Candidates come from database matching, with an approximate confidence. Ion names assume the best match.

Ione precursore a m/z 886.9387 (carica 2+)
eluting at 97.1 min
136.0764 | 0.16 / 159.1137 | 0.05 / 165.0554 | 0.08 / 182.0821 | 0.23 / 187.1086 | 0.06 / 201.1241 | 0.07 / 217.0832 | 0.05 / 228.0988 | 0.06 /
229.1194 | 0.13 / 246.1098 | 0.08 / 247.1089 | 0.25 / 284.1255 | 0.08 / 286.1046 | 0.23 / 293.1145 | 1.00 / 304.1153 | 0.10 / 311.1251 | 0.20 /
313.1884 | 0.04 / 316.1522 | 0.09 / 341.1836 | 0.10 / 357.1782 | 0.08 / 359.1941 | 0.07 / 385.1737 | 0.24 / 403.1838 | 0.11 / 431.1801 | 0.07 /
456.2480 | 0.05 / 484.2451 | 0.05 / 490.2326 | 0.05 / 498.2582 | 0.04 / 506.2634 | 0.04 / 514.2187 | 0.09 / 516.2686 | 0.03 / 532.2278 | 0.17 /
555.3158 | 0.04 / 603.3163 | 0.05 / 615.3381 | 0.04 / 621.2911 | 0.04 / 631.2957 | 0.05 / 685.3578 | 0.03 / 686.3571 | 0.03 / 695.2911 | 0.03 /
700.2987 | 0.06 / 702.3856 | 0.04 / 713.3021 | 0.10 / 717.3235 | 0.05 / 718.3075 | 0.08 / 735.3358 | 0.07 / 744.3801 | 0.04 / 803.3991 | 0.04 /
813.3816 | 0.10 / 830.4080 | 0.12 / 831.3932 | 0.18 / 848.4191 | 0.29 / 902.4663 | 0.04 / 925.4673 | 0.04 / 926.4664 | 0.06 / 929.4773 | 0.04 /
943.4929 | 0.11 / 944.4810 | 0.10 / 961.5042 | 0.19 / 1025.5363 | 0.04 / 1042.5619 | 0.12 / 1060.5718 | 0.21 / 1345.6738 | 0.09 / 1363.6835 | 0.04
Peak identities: 293.1145 y2-H2O, 848.4191 b8, 182.0821 y1, 286.1046 int(TDS-H2O), 1060.5718 b10, 311.1251 y2, 961.5042 b9, 831.3932 b8-NH3, 136.0764 Y immonium, 229.1194 int(VE), 830.4080 b8-H2O, 1042.5619 b10-H2O, 943.4929 b9-H2O, 403.1838 int(VTDS), 304.1153 int(TDS), 944.4810 b9-NH3, 713.3021 y6, 341.1836 b4-H2O, 1345.6738 b13-H2O, 316.1522 int(VTD), 718.3075 b7-NH3, 246.1098 b3, 431.1801 int(DSVE), 735.3358 b7, 201.1241 int(VT), 359.1941 b4, 228.0988 b3-H2O, 187.1086 int(SV), 217.0832 int(TD), 159.1137 int(SV-CO), 456.2480 int(DNIL), 717.3235 b7-H2O, 490.2326 int(IFDN), 621.2911 b6, 1363.6835 b13, 506.2634 b5, 695.2911 y6-H2O
Hits:
1) SGTIFDNILVTDSVEY, probability 0.99
Mods: none
Monoisotopic mass: 1771.8516 Da
Precursor mass error: +6.3 ppm
Neutral mass: 1771.863 Da
Termini: one end was not made by the enzyme
Order not shown by the fragments: S1-T3, T11-S13

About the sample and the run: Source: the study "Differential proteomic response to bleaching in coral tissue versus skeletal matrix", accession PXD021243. Recorded for this sample: organism: Montipora capitata; material: skeletal matrix; treatment: non-bleached. The sample was digested using trypsin. The instrument in this experiment was Q Exactive; ions were fragmented by HCD.